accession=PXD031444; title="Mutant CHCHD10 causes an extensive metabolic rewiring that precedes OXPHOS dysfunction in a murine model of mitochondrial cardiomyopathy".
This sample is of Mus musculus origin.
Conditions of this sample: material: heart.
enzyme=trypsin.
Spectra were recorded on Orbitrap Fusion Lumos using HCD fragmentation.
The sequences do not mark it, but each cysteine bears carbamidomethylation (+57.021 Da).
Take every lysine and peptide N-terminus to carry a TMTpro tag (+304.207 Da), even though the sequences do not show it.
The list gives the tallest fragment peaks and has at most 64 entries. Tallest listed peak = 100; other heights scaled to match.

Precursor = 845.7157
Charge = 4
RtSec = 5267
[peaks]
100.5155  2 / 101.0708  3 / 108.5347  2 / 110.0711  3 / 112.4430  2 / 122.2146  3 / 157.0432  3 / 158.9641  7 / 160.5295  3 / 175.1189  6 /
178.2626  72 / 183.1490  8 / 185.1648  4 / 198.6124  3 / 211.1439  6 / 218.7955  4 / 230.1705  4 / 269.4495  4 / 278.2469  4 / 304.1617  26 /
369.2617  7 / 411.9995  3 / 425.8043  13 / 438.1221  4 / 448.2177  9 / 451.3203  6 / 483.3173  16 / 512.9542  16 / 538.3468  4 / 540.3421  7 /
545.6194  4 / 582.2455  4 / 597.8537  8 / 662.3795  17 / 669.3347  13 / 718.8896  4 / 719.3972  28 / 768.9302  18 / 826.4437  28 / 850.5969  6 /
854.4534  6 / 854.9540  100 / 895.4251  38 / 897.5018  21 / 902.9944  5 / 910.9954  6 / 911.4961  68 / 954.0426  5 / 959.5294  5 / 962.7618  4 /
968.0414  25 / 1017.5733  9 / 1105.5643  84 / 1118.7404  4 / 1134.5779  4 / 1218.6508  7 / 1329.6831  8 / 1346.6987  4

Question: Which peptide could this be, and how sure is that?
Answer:
* KLN[Deamidated]NDENVDGLLVQLPLPEHIDER, 0.90
* KLNN[Deamidated]DENVDGLLVQLPLPEHIDER, 0.10

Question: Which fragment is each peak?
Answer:
imm Q: 101.0708
imm H: 110.0711
y1: 175.1189
int(LP-CO): 183.1490
int(LP): 211.1439
y2: 304.1617
b1^2: 369.2617
b2^2: 425.8043
y7^2: 448.2177
b3^2: 483.3173
b4^2: 540.3421
b5^2: 597.8537
b6^2: 662.3795
y5: 669.3347
b7^2: 719.3972
b8^2: 768.9302
b9^2: 826.4437
b2: 850.5969
b10^2: 854.9540
y7: 895.4251
b11^2: 911.4961
b12-NH3^2: 959.5294
b12^2: 968.0414
b13^2: 1017.5733
y9: 1105.5643
y10: 1218.6508
y11-NH3: 1329.6831
y11: 1346.6987

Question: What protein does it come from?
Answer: Bifunctional methylenetetrahydrofolate dehydrogenase/cyclohydrolase, mitochondrial (Mthfd2, P18155), residues 119 to 142.

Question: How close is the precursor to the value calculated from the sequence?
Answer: The expected m/z is 845.7143, making the error +1.7 ppm.

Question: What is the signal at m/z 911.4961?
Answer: m/z 911.4961, ion b11^2, the first 11 residues (KLNNDENVDGL), charge 2+.